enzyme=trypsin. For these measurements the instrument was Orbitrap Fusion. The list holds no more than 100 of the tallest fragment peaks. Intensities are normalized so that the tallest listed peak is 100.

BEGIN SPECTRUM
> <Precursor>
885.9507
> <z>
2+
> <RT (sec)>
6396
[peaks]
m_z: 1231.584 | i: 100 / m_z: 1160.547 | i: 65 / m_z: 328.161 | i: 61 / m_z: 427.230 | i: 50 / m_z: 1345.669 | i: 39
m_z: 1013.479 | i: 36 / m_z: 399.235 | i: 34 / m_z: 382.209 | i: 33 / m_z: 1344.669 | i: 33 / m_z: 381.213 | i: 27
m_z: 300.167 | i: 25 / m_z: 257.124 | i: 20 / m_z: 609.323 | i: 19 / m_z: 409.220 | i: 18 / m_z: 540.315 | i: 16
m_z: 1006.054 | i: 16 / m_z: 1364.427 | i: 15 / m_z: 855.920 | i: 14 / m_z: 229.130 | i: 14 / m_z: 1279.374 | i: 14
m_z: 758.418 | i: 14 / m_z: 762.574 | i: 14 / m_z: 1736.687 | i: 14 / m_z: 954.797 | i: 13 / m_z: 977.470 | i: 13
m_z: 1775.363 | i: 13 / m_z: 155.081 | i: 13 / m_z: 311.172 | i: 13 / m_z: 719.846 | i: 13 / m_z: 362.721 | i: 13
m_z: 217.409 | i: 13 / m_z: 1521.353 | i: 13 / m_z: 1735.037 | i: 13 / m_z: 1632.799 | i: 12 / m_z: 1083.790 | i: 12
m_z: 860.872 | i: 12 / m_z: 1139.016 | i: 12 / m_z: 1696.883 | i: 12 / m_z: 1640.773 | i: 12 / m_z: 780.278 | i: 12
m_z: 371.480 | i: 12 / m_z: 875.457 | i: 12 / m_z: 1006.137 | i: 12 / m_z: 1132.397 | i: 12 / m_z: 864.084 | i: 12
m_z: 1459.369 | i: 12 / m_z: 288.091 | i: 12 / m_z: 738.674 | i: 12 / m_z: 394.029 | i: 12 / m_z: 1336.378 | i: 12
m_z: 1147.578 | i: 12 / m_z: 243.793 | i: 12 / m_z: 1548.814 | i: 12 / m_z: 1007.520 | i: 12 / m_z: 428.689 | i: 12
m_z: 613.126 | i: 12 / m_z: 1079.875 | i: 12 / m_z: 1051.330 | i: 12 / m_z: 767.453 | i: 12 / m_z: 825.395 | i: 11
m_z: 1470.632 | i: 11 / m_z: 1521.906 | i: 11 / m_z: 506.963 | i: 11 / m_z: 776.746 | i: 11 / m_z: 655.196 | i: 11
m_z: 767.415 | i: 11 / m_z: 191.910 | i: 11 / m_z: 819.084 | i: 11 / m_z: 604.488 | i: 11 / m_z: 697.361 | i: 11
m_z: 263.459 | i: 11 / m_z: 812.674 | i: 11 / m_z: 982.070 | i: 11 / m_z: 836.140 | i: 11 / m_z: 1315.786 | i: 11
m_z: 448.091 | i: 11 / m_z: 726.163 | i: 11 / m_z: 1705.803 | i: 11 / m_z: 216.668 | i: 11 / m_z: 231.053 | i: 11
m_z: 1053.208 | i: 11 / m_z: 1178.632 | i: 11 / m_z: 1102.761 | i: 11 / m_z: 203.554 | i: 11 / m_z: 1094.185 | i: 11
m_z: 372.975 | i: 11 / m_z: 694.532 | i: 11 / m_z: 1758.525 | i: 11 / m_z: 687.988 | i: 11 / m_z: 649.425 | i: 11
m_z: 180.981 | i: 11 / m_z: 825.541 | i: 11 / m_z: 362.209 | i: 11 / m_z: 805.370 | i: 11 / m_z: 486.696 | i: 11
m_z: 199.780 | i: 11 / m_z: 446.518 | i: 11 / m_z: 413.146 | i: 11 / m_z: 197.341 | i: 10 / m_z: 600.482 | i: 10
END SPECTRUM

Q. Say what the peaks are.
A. 381.21 [y3] | 609.32 [y5] | 825.40 [y7] | 1013.48 [y9] | 1160.55 [y10] | 1231.58 [y11] | 1344.67 [y12] | 257.12 [b4] | 328.16 [b5] | 427.23 [b6] | 540.32 [b7] | 758.42 [b9] | 409.22 [b6-H2O] | 229.13 [a4] | 300.17 [a5] | 399.24 [a6] | 1345.67 [y12+i]

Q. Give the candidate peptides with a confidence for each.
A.
#1 GAGAAVIAFSTTDLDSFK (confident)

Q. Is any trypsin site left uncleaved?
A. No missed sites.